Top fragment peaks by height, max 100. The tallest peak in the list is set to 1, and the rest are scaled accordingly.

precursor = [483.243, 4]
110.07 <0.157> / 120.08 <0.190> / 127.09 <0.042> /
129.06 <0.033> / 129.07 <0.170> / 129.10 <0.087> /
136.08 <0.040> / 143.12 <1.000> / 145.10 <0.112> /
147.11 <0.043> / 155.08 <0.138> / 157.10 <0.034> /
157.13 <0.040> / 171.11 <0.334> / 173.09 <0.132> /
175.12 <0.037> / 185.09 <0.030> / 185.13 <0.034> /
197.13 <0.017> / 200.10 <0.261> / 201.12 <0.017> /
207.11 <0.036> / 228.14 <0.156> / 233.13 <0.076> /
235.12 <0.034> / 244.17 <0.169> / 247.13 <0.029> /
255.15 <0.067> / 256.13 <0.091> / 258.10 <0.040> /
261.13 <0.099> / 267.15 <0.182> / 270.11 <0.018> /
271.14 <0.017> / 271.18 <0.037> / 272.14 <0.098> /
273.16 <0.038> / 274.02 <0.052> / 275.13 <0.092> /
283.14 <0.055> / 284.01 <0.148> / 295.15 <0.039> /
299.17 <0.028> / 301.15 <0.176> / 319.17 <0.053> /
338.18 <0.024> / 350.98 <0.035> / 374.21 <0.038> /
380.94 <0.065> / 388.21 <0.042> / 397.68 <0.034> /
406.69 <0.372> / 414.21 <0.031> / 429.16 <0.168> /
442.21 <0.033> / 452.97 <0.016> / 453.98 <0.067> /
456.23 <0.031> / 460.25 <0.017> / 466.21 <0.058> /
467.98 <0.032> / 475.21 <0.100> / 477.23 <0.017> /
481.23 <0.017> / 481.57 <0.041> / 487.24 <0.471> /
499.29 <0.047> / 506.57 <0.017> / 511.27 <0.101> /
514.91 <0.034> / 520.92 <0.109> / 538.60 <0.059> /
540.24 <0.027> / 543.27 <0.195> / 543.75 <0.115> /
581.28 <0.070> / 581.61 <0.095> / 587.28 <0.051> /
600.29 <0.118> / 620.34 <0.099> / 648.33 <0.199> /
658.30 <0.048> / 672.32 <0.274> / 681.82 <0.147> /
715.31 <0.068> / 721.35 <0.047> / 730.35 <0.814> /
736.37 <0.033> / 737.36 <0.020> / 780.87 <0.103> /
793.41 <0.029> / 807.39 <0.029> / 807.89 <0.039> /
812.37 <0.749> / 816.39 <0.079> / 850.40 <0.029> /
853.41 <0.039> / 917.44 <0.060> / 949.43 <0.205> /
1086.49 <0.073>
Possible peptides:
* AVGAATPYLHHPGDSHSGR (confidence 99%)
PTMs: none
Elemental formula: C83H124N28O26
Calculated monoisotopic mass: 1928.9242 Da
Bond coverage: 16 of 18
Taxon: Homo sapiens
Residues the ladder does not order: A1-V2, S17-G18
Fragment annotation: 110.07 immonium H; 127.09 internal PG-CO; 129.07 internal GA; 129.10 internal VG-CO; 136.08 immonium Y; 143.12 a2; 145.10 internal AT-CO; 155.08 internal PG; 157.10 internal VG; 171.11 b2; 173.09 internal AT; 175.12 y1; 200.10 internal GAA; 228.14 b3; 233.13 internal PY-CO; 235.12 internal HP; 247.13 internal HH-CO; 261.13 internal PY; 270.11 internal PGD; 271.18 a4; 272.14 y5²⁺; 275.13 internal HH; 299.17 b4; 301.15 internal GAAT; 319.17 y3; 374.21 internal PYL; 388.21 internal LHH; 397.68 y8-H2O²⁺; 406.69 y8²⁺; 414.21 internal YLH; 456.23 y4; 466.21 y9-H2O²⁺; 475.21 y9²⁺; 487.24 y13³⁺; 511.27 internal PYLH; 520.92 y14³⁺; 543.27 y5; 543.75 y10²⁺; 587.28 y17³⁺; 600.29 y11²⁺; 648.33 internal PYLHH; 658.30 y6; 681.82 y12²⁺; 715.31 y7; 721.35 y13-H2O²⁺; 730.35 y13²⁺; 780.87 y14²⁺; 807.39 y15-H2O²⁺; 807.89 y15-H2O²⁺ 13C; 812.37 y8; 816.39 y15²⁺; 949.43 y9; 1086.49 y10

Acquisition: Sample origin: Homo sapiens. Fragmentation mode: HCD.